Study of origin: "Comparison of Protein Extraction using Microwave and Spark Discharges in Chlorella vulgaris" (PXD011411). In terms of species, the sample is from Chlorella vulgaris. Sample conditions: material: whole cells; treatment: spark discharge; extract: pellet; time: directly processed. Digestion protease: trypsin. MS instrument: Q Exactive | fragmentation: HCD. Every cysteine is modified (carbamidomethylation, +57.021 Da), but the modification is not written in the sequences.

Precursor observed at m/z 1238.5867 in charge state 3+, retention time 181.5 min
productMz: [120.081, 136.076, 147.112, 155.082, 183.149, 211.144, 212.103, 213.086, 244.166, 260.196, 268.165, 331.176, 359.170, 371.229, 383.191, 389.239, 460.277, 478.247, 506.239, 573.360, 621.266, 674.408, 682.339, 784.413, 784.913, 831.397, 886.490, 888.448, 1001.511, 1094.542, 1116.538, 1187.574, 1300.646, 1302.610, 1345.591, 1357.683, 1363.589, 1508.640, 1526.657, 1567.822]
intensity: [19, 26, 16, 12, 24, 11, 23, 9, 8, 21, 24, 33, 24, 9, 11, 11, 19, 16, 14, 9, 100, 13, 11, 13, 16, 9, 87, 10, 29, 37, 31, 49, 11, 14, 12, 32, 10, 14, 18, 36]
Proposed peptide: YAGEGPVETSGDSLYPGGFFDPLGLADDPDTLAELK
Match confidence: very likely, 90%
Calculated mass: 3712.7308 Da; Error: +2.0 ppm; Intensity explained: 89%; Cleavages seen: 15 of 35; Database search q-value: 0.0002; From protein: Chlorophyll a-b binding protein, chloroplastic (D9Q98_002614, A0A9D4YZI8); Taxon: Chlorella vulgaris; Residues the ladder does not order: Y1-L14, P16-D21, P22-L23, P29-D30
Fragment ions:
* 120.081 = imm F
* 136.076 = imm Y
* 147.112 = y1
* 155.082 = internal GP
* 183.149 = internal PL-CO
* 211.144 = internal PL
* 212.103 = internal PGG
* 213.086 = internal DP
* 260.196 = y2
* 268.165 = internal PLG
* 359.170 = internal PGGF
* 371.229 = y3-H2O
* 383.191 = internal EGPV
* 389.239 = y3
* 460.277 = y4
* 506.239 = internal PGGFF
* 573.360 = y5
* 621.266 = internal PGGFFD
* 674.408 = y6
* 784.413 = y15++
* 784.913 = y15++ iso1
* 886.490 = y8
* 1001.511 = y9
* 1094.542 = y21++
* 1116.538 = y10
* 1187.574 = y11
* 1300.646 = y12
* 1345.591 = b14-H2O
* 1357.683 = y13
* 1363.589 = b14
* 1508.640 = b15-H2O
* 1526.657 = b15
* 1567.822 = y15